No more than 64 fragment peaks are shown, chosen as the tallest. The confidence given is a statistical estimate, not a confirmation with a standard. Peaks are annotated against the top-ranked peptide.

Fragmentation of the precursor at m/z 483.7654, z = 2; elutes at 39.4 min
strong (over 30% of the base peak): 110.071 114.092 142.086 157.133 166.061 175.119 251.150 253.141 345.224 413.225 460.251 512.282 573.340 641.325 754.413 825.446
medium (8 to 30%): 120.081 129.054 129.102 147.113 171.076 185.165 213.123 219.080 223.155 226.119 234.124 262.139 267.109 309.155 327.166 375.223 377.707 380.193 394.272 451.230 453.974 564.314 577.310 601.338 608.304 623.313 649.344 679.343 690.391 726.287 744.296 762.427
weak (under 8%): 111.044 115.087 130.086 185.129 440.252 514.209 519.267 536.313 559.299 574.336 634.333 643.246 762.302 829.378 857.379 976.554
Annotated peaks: {"147.113": "y1 +K", "262.139": "y2 +D", "375.223": "y3 +L", "512.282": "y4 +H", "641.325": "y5 +E", "754.413": "y6 +I", "377.707": "y6++", "825.446": "y7 +A", "413.225": "y7++", "142.086": "b1 +(ac)-V", "213.123": "b2 +A", "129.102": "y1-H2O", "130.086": "y1-NH3", "623.313": "y5-H2O", "114.092": "a1", "185.129": "a2", "223.155": "internal HL-CO", "251.150": "internal HL", "267.109": "internal EH", "380.193": "internal IEH", "451.230": "internal AIEH", "110.071": "imm. H"}
Suggested sequence: (ac)-VAIEHLDK
Confidence: high, 99%
Mods: acetylation on the N-terminus
Calculated monoisotopic mass: 965.5182 Da
Mass error: -2.0 ppm
Intensity explained: 51%
Source protein: T-complex protein 1 subunit epsilon (CCT5, P48643)
Location: 143-150
Protein's organism: Homo sapiens

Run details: The sample derives from Homo sapiens. The proteins had been digested by trypsin. These are HCD spectra.